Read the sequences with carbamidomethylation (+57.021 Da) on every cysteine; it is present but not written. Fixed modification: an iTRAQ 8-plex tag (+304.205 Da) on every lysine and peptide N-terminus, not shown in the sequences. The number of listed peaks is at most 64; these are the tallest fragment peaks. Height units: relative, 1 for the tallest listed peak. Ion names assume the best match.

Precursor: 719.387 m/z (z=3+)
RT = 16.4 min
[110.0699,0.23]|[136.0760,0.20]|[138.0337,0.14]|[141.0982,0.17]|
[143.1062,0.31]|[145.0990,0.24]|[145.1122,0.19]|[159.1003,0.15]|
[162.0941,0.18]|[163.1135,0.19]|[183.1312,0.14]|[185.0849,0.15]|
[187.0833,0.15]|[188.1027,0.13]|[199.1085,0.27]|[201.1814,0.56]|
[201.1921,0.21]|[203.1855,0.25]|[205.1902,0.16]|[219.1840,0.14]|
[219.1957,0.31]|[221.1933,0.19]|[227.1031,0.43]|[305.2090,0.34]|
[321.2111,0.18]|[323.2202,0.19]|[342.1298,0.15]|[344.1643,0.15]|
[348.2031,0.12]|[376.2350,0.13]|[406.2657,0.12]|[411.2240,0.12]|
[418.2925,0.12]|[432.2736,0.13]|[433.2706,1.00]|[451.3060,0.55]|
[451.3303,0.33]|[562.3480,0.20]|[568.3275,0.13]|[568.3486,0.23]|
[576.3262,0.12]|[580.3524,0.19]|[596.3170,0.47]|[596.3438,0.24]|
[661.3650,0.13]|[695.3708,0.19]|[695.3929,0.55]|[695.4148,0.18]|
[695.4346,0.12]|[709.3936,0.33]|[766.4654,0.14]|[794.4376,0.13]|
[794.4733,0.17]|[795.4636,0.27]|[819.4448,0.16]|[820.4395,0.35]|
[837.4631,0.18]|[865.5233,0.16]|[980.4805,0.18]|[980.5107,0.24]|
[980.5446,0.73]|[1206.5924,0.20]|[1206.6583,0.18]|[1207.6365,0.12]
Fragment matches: 580.3524 (y2 +EK); 709.3936 (y3 +E); 837.4631 (y4 +Q); 433.2706 (b1 +Q); 596.3438 (b2 +Y); 695.3929 (b3 +V); 794.4733 (b4 +V); 865.5233 (b5 +A); 980.5446 (b6 +D); 562.3480 (y2-H2O); 819.4448 (y4-H2O); 820.4395 (y4-NH3); 568.3486 (a2); 342.1298 (internal-DPE); 136.0760 (imm Y)
Potential peptides:
  QYVVADPEIQEEK - near certain, 99%
Chemical formula: C82[13C]14H154N22[15N]2O31
Calculated monoisotopic mass: 2155.1622 Da
Intensity explained: 32%
Backbone bonds with an ion: 9 of 12
Neutral mass: 2155.139 Da

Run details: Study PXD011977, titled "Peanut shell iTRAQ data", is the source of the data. This sample is of Arachis hypogaea origin. Experimental condition: run type: fraction series; material: shell; extract: high-pH reversed-phase peptide fraction; itraq channels: mixed treatment conditions. Protein cleavage by trypsin. MS instrument: TripleTOF 5600.